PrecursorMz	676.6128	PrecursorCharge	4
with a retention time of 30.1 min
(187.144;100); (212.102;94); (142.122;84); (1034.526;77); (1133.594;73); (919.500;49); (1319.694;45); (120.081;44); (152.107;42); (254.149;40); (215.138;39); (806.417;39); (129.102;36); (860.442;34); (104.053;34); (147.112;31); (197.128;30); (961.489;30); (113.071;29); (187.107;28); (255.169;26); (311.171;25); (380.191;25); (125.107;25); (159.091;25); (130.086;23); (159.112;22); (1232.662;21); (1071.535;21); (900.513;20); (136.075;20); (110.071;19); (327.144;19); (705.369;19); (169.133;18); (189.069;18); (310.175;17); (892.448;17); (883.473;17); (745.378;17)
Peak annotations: 104.053: Imm-M; 120.081: Imm-F; 129.102: y1-18; 130.086: y1-17; 147.112: y1; 159.112: internal-VS-28; 187.107: internal-VS; 187.144: a2; 189.069: internal-GM; 197.128: b2-18; 212.102: internal-PN; 215.138: b2; 254.149: b3-18; 311.171: internal-PNV; 705.369: y5; 806.417: y6; 919.500: y7; 1034.526: y8; 1071.535: b20-17^2; 1133.594: y9; 1232.662: y10; 1319.694: y11
Proposed peptides:
1) LTGMAFRVPTPNVSVVDLTC[Carbamidomethyl]RLEK | 90%
Modifications: carbamidomethylation on C20
Matched intensity: 65%
Bonds covered: 9 of 23

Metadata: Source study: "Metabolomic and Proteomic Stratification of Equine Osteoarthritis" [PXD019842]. This sample is of Equus caballus origin. The peptides result from digestion with trypsin. Spectra from Q Exactive.